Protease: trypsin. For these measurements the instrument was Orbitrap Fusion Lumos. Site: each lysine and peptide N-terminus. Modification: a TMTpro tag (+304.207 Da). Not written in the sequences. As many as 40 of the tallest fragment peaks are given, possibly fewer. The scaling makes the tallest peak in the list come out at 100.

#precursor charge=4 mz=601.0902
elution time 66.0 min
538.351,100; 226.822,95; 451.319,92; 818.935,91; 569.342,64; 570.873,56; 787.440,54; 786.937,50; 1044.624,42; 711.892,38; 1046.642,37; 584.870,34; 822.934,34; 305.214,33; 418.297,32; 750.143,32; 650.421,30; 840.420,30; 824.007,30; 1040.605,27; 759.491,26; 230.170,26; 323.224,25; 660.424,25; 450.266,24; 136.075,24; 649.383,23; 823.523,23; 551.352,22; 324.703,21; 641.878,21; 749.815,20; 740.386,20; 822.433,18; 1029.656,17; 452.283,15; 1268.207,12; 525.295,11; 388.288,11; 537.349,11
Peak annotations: 538.351 -> y2, 451.319 -> y1, 818.935 -> b12^2+, 711.892 -> b10^2+, 305.214 -> whole tag, 650.421 -> b3, 649.383 -> y3-NH3, 551.352 -> b2, 324.703 -> y3-H2O^2+, 452.283 -> b1
Peptide: FVVM[Oxidation]PGRDTVVDVQSK 0.90
Modifications: oxidation on M4
Theoretical neutral mass: 2400.3332 Da
Precursor mass error: -0.6 ppm
Share of listed intensity explained: 33%
Order taken from the database: M4-V10, V11-D12, V13-Q14